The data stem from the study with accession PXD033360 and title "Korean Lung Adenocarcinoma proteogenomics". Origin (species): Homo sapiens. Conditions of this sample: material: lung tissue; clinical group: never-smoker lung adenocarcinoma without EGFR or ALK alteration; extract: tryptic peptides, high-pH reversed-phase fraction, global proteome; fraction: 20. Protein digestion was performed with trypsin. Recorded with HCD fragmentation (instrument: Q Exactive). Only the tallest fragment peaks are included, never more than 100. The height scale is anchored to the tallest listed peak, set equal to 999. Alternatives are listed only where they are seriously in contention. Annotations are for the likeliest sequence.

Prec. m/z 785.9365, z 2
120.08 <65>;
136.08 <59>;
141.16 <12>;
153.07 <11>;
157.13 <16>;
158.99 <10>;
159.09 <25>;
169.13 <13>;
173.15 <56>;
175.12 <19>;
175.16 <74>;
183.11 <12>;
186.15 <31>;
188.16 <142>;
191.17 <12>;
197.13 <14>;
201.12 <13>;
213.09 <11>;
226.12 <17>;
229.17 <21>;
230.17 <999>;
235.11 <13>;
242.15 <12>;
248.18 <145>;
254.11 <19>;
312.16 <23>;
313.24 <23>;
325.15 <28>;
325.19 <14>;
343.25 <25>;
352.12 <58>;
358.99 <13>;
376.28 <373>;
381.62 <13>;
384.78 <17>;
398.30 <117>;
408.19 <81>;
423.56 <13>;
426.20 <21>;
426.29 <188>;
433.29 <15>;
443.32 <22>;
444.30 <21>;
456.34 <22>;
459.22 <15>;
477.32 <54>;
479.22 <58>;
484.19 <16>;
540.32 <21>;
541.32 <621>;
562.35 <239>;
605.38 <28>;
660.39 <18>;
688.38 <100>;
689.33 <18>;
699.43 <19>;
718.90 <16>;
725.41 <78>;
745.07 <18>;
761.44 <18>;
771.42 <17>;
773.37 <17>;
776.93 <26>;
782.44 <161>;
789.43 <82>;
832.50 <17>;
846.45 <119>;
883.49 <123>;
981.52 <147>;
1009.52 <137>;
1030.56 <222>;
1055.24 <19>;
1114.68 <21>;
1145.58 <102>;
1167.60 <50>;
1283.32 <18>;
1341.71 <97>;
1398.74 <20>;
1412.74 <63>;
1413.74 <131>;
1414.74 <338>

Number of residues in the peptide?
Residue count: 9.

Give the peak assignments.
120.08 [imm F], 136.08 [imm Y], 159.09 [imm W], 230.17 [cleaved tag], 376.28 [y(1)], 398.30 [a(2)], 426.29 [b(2)], 541.32 [b(3)], 562.35 [y(2)], 660.39 [a(4)], 688.38 [b(4)], 725.41 [y(3)], 761.44 [a(5)], 771.42 [b(5)-H2O], 776.93 [precursor-H2O^2], 782.44 [y(4)], 789.43 [b(5)], 846.45 [b(6)], 883.49 [y(5)], 981.52 [a(7)], 1009.52 [b(7)], 1030.56 [y(6)], 1145.58 [y(7)]

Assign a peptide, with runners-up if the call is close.
#1 [TMT6plex]-PVDFTGYWK[TMT6plex]: 99%

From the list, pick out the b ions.
b2, b3, b4, b5, b6 and b7.

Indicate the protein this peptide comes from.
Retinol-binding protein 1 (RBP1, P09455), residues 2 to 10.